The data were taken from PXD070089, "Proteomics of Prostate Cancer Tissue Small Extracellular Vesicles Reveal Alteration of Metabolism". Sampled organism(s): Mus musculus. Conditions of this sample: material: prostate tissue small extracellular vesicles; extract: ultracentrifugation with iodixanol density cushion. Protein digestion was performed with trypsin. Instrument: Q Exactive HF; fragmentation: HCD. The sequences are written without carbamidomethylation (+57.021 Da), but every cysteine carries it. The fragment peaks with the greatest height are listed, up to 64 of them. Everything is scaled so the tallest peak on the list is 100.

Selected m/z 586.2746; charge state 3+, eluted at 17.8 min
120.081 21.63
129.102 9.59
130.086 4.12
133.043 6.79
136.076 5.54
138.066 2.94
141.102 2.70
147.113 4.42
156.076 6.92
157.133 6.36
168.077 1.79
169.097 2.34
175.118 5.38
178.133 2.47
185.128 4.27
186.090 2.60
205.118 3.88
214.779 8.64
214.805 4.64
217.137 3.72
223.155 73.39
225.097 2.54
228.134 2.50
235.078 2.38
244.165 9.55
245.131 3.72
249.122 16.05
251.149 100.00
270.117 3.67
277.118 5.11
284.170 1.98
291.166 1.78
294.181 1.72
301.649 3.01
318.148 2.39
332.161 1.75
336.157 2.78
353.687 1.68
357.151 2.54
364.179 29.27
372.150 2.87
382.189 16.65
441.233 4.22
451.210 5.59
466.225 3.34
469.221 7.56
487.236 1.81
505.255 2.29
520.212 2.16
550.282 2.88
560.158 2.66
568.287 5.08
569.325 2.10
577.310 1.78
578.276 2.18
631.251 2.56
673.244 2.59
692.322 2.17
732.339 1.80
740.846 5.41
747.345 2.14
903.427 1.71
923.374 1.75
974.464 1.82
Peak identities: 270.117 (y2 +HN); 357.151 (y3 +S); 520.212 (y4 +Y); 747.345 (y6 +VQ); 903.427 (y8 +GV); 974.464 (y9 +A); 692.322 (y13++); 740.846 (y14++ +P); 277.118 (b2 +FE); 631.251 (y5-NH3); 732.339 (y14-NH3++); 249.122 (a2); 120.081 (F immonium); 136.076 (Y immonium)
Assignment: FEPGQSHAGVVQYSHN [fairly high]
Modified residues: none | Formula: C77H109N23O25 | Monoisotopic mass: 1755.7965 Da | Precursor error: +3.1 ppm | Bond coverage: 8 of 15 | Source protein: Collagen alpha-1(VI) chain (Col6a1, Q04857) | Organism: Mus musculus | Neutral mass: 1755.802 Da | Specificity: one end was not made by the enzyme | Residues whose order the peaks leave open: F1-E2, G4-H7, G9-V10, V11-Q12, H15-N16